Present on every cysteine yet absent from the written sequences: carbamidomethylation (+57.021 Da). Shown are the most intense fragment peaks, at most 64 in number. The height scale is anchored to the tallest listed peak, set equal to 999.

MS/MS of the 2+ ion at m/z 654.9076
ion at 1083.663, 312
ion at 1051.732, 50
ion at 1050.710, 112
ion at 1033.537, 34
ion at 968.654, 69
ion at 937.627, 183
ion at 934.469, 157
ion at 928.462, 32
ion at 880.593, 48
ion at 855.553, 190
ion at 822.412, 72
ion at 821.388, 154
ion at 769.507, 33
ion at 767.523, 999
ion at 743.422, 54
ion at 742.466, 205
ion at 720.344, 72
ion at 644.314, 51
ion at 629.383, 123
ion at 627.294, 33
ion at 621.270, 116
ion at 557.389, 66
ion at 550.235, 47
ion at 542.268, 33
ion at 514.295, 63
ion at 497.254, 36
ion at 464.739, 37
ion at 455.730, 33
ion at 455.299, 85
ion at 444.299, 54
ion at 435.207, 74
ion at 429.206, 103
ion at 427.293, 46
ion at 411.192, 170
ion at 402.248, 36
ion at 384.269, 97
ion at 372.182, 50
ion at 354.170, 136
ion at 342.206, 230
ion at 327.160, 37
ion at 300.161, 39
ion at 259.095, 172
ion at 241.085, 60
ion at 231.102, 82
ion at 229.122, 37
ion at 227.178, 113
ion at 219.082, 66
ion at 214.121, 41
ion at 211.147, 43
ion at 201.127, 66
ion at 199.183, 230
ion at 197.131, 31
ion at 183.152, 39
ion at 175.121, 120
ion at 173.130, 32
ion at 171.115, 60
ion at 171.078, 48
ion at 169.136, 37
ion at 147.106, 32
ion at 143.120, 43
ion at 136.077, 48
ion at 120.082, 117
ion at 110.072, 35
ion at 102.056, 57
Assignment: EELGLPILGVLR
Reliability: 0.99
Precursor mass error: +14.8 ppm | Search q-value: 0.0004 | From protein: 3-ketoacyl-CoA thiolase, peroxisomal (ACAA1, P09110) | Protein positions: 294-305 | Species: Homo sapiens | Measured neutral mass: 1307.801 Da | Specificity: one end was not made by the enzyme
Peak assignments:
102.056: a1
175.121: y1
231.102: a2
241.085: b2-H2O
259.095: b2
300.161: internal ELG
354.170: b3-H2O
372.182: b3
384.269: y7++
411.192: b4-H2O
429.206: b4
444.299: y4
557.389: y5
767.523: y7
880.593: y8
937.627: y9
1050.710: y10

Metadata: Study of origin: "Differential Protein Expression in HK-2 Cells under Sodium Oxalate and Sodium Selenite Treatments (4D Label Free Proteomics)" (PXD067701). Source organism: Homo sapiens. Sample details: strain: HK-2; material: cells. enzyme=trypsin. Note that the data were acquired on Q Exactive with HCD fragmentation.